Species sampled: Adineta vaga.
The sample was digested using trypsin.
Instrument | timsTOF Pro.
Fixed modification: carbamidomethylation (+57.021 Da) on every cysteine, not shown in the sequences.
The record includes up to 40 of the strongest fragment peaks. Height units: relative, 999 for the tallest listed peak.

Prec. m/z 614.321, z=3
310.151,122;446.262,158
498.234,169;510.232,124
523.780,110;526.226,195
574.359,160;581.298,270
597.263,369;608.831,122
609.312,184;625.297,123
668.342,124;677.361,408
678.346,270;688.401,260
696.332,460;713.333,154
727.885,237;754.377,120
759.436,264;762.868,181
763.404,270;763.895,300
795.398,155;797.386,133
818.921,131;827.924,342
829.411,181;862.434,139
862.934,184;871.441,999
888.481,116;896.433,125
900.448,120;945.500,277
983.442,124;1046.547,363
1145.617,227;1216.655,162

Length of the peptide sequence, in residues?
It has 18 residues.

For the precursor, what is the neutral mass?
From (m/z − 1.00728) × 3 we get 1839.941 Da.

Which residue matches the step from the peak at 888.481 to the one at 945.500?
The spacing of 57.019 matches glycine (G), whose residue mass is 57.021.

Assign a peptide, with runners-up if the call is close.
#1 VSEATHAVTGEANKEVAK, very strong, 99%

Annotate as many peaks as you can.
871.441: y17^2
696.332: b7
677.361: y13^2
1046.547: y10
827.924: y16^2
945.500: y9
581.298: y17^3
763.404: y15^2
759.436: y7
688.401: y6
727.885: y14^2
1145.617: y11
862.934: y17-NH3^2
762.868: b15^2
1216.655: y12
574.359: y5
446.262: y4
795.398: b8
862.434: y17-H2O^2
818.921: y16-H2O^2
668.342: a7
625.297: b6
310.151: ATH internal
608.831: y12^2
888.481: y8
523.780: y10^2